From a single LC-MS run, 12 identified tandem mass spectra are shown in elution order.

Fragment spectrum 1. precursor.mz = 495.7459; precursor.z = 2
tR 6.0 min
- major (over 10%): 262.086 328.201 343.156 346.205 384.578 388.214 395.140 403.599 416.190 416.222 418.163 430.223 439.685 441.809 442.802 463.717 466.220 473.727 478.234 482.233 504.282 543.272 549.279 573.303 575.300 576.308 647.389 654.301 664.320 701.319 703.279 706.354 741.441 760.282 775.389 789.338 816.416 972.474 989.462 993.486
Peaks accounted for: 328.201 -> y3-H2O | 346.205 -> y3 | 416.222 -> y4-NH3 | 504.282 -> y5 | 775.389 -> y8
Plausible peptides:
#1 SQAEAASQAK, probability 0.90
Explained intensity: 16%
Bond coverage: 3 of 9
Measured neutral mass: 989.477 Da
Order taken from the database: S1-Q2, A3-A5, A6-S7, Q8-K10

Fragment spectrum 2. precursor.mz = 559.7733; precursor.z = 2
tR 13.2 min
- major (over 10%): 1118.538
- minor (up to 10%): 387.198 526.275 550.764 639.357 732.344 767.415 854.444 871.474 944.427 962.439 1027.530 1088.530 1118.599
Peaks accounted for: 387.198 -> y3 | 526.275 -> y4-NH3 | 550.764 -> precursor-H2O^2+ | 639.357 -> y5-NH3 | 732.344 -> b6 | 767.415 -> y6-NH3 | 854.444 -> y7-NH3 | 871.474 -> y7 | 944.427 -> b8 | 1118.538 -> precursor
Plausible peptides:
#1 SC(cam)SQLRPDR, probability 0.90
Explained intensity: 96%
Bond coverage: 3 of 8
Measured neutral mass: 1117.532 Da
Order taken from the database: S1-C2, S3-R6, P7-D8

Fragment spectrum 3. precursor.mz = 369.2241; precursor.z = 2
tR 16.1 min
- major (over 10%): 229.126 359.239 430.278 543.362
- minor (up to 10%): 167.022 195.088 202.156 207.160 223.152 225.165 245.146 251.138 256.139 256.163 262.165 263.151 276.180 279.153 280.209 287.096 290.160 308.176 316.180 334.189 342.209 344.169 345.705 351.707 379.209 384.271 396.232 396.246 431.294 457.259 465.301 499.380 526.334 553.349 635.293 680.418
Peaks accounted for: 195.088 -> b2 | 229.126 -> y2-NH3 | 290.160 -> b3-H2O | 308.176 -> b3 | 342.209 -> y3-NH3 | 359.239 -> y3 | 379.209 -> b4 | 430.278 -> y4 | 526.334 -> y5-NH3 | 543.362 -> y5 | 680.418 -> y6
Plausible peptides:
#1 GHLAIAR, probability 0.95
Explained intensity: 73%
Bond coverage: 4 of 6
Measured neutral mass: 736.434 Da
Order taken from the database: I5-R7

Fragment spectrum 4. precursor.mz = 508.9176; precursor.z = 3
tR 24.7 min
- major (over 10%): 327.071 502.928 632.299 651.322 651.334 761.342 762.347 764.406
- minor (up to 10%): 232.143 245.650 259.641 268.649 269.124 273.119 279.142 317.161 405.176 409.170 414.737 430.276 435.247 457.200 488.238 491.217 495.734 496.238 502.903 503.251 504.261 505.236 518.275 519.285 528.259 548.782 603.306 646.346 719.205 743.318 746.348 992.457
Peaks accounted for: 268.649 -> b4^2+ | 269.124 -> b2-NH3 | 273.119 -> y2-NH3 | 317.161 -> b5-H2O^2+ | 495.734 -> b8-H2O^2+ | 496.238 -> b8-H2O^2+ M+1 | 632.299 -> y5 | 651.322 -> b5 | 761.342 -> y6 | 764.406 -> b6
Plausible peptides:
#1 ERLHDLEDLNDR, probability 0.90
Explained intensity: 48%
Bond coverage: 4 of 11
Measured neutral mass: 1523.731 Da
Order taken from the database: E1-H4, D8-R12

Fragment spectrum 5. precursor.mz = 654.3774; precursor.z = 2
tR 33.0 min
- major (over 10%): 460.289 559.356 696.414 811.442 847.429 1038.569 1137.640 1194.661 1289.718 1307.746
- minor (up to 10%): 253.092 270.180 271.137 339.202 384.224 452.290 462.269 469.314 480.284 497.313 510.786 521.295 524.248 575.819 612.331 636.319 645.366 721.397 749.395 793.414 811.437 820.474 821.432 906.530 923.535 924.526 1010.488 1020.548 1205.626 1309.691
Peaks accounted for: 253.092 -> DH internal | 270.180 -> b3 | 384.224 -> b4 | 460.289 -> y4 | 469.314 -> a5 | 480.284 -> b5-NH3 | 497.313 -> b5 | 559.356 -> y5 | 612.331 -> b6 | 645.366 -> precursor-H2O^2+ | 696.414 -> y6 | 721.397 -> a7 | 749.395 -> b7 | 811.442 -> y7 | 924.526 -> y8 | 1020.548 -> b10 | 1038.569 -> y9 | 1137.640 -> y10 | 1194.661 -> y11 | 1307.746 -> precursor
Plausible peptides:
#1 LGVNIDHVATIR, probability 0.99
Explained intensity: 77%
Bond coverage: 9 of 11
Measured neutral mass: 1306.740 Da
Order taken from the database: A9-T10, I11-R12

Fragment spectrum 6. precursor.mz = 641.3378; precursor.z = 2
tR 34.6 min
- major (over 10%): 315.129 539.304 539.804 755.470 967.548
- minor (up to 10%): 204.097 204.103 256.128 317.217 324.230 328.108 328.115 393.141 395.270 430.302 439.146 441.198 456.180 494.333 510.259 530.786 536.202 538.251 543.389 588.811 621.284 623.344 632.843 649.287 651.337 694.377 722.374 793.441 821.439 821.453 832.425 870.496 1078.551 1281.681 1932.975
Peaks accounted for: 315.129 -> b3 | 317.217 -> y3 | 324.230 -> PIL internal | 328.115 -> PDD internal | 430.302 -> y4 | 441.198 -> DDPI internal | 494.333 -> PILAV internal | 538.251 -> PDDPI internal | 539.304 -> y10-H2O^2+ | 539.804 -> y10-H2O^2+ M+1 | 543.389 -> y5 | 651.337 -> PDDPIL internal | 755.470 -> y7 | 870.496 -> y8 | 967.548 -> y9
Plausible peptides:
#1 DAQPDDPILAVK, probability 0.99
Explained intensity: 69%
Bond coverage: 6 of 11
Measured neutral mass: 1280.661 Da
Order taken from the database: D1-Q3, D6-P7, A10-K12

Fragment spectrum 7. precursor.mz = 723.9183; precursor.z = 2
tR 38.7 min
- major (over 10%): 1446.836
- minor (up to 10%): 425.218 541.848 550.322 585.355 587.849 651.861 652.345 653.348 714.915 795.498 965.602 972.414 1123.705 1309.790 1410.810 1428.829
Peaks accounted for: 425.218 -> b4 | 585.355 -> y5 | 652.345 -> b7 | 714.915 -> precursor-H2O^2+ | 795.498 -> y7 | 965.602 -> y9 | 1309.790 -> y13 | 1446.836 -> precursor
Plausible peptides:
#1 HSTVGGLPLPELVK, probability 0.90
Explained intensity: 84%
Bond coverage: 5 of 13
Measured neutral mass: 1445.822 Da
Order taken from the database: S2-V4, G6-L7, P8-L9, P10-K14

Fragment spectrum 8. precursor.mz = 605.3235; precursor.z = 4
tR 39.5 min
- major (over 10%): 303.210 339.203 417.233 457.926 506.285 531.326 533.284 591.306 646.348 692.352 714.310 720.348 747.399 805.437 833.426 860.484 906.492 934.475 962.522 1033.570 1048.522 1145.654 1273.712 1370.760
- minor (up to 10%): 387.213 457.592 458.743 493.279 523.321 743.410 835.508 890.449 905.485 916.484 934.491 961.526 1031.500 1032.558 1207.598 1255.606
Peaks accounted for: 303.210 -> y2 | 339.203 -> PQL internal | 387.213 -> b3 | 457.592 -> y12^3+ | 457.926 -> y12^3+ M+1 | 458.743 -> b8-H2O^2+ | 531.326 -> y4 | 591.306 -> b5 | 646.348 -> y5 | 692.352 -> a6 | 720.348 -> b6 | 747.399 -> y6 | 805.437 -> a7 | 833.426 -> b7 | 860.484 -> y7 | 905.485 -> y16-H2O^2+ | 916.484 -> b8-H2O | 934.475 -> b8 | 934.491 -> y17-NH3^2+ | 961.526 -> y8 | 1031.500 -> b9-NH3 | 1032.558 -> y9 | 1048.522 -> b9 | 1145.654 -> y10 | 1255.606 -> b11-H2O | 1273.712 -> y11 | 1370.760 -> y12
Plausible peptides:
#1 RVMFGEITNPQLATITDLDKR, probability 0.99
Explained intensity: 80%
Bond coverage: 15 of 20
Measured neutral mass: 2417.265 Da
Order taken from the database: R1-M3, F4-G5, L18-D19, K20-R21

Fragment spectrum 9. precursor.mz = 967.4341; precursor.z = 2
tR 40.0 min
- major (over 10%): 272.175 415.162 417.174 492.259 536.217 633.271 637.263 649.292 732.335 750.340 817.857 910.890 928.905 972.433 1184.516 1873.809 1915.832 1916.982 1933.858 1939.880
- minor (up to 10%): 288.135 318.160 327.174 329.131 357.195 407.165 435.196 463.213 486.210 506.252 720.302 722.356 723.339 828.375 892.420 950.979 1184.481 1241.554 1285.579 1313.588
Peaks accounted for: 272.175 -> a2 | 357.195 -> b3 | 536.217 -> WGYE internal | 649.292 -> b5 | 722.356 -> a6 | 732.335 -> b6-H2O | 750.340 -> b6 | 817.857 -> y14^2+ | 828.375 -> y6 | 910.890 -> y15^2+ | 972.433 -> y8 | 1184.516 -> y10 | 1285.579 -> y11 | 1933.858 -> precursor
Plausible peptides:
#1 IWGYETPDGSFAQFC(cam)R, probability 0.90
Explained intensity: 53%
Bond coverage: 7 of 15
Measured neutral mass: 1932.854 Da
Order taken from the database: Y4-E5, P7-D8, G9-S10, F11-R16

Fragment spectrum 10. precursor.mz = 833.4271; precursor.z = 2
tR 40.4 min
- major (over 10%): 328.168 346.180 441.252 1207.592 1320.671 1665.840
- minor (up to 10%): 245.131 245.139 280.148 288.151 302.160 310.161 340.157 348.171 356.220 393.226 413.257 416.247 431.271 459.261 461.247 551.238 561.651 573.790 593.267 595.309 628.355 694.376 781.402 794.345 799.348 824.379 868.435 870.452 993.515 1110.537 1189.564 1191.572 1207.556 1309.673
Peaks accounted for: 245.131 -> b2 | 328.168 -> b3-H2O | 346.180 -> b3 | 393.226 -> y3 | 431.271 -> a4 | 441.252 -> b4-H2O | 459.261 -> b4 | 595.309 -> y5 | 694.376 -> y6 | 781.402 -> y7 | 868.435 -> y8 | 1110.537 -> y10 | 1189.564 -> y11-H2O | 1207.592 -> y11 | 1320.671 -> y12 | 1665.840 -> precursor
Plausible peptides:
#1 MITIPNQSSVAMAFR, probability 0.99
Explained intensity: 84%
Bond coverage: 9 of 14
Measured neutral mass: 1664.840 Da
Order taken from the database: M1-I2, N6-Q7, A11-M12, A13-R15

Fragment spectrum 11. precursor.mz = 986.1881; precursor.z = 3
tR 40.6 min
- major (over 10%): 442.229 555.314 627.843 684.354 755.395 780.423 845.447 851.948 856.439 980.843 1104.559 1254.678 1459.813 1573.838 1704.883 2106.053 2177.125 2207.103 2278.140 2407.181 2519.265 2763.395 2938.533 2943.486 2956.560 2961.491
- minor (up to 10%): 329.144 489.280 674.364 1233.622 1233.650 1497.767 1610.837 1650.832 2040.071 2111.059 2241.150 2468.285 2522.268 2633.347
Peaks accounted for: 442.229 -> QLAE internal | 489.280 -> y5 | 627.843 -> y12^2+ | 780.423 -> b8 | 845.447 -> y8 | 851.948 -> b16^2+ | 1233.622 -> b12 | 1254.678 -> y12 | 1459.813 -> b14 | 1497.767 -> y14 | 1573.838 -> b15 | 1610.837 -> y15 | 2177.125 -> y20 | 2241.150 -> b21 | 2468.285 -> b23 | 2956.560 -> precursor
Plausible peptides:
#1 TDAPAKPVPPC(cam)VILNEPQLAENIGSVAR, probability 0.90
Explained intensity: 31%
Bond coverage: 9 of 27
Measured neutral mass: 2955.542 Da
Order taken from the database: T1-V8, P9-V12, P17-A20, N22-I23, G24-R28

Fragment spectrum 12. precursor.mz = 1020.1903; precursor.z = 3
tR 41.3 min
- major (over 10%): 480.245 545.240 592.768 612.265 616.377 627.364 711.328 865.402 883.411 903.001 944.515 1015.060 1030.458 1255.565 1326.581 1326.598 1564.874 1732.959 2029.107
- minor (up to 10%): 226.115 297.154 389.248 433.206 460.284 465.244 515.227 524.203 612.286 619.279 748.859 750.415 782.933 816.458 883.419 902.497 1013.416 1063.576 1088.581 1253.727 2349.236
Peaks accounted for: 226.115 -> b2 | 297.154 -> PGAA internal | 389.248 -> y3 | 460.284 -> y4 | 465.244 -> PGAAPA internal | 480.245 -> PAPVD internal | 524.203 -> b5-NH3 | 612.265 -> b6 | 616.377 -> y6 | 627.364 -> y12^2+ | 711.328 -> b7 | 782.933 -> y15^2+ | 816.458 -> y8 | 865.402 -> b9-H2O | 883.419 -> b9 | 902.497 -> y18^2+ | 903.001 -> y18^2+ M+1 | 944.515 -> y9 | 1013.416 -> b10-NH3 | 1015.060 -> y21^2+ | 1030.458 -> b10 | 1088.581 -> y22^2+ | 1253.727 -> y12 | 1255.565 -> b13 | 1326.598 -> b14 | 1564.874 -> y15 | 1732.959 -> y17 | 2029.107 -> y21
Plausible peptides:
#1 QPEDAAVTAM(ox)PGAAPAPVDPVLQAEGVATLR, probability 0.85
#2 something unlisted, probability 0.15
Explained intensity: 84%
Bond coverage: 14 of 30
Measured neutral mass: 3057.549 Da
Order taken from the database: Q1-P2, E3-A6, T8-A9, P11-A13, P15-A16, P17-D19, P20-L22, A24-E25, G26-V27, T29-R31

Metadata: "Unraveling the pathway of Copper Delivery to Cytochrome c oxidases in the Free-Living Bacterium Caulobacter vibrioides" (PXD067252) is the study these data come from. Material from Caulobacter vibrioides NA1000 was analysed. The study examines how Caulobacter vibrioides delivers copper to its aa3-type and cbb3-type cytochrome c oxidases, including the roles of the FixI ATPase, the PccA chaperone, CtaG and the outer membrane receptor TccA. Label-free proteomics compared whole-cell proteomes of wild type and Cu-trafficking or oxidase mutants, and of cells grown aerobically or microaerobically in PYE medium. The digestion used trypsin. Instrument = timsTOF Pro.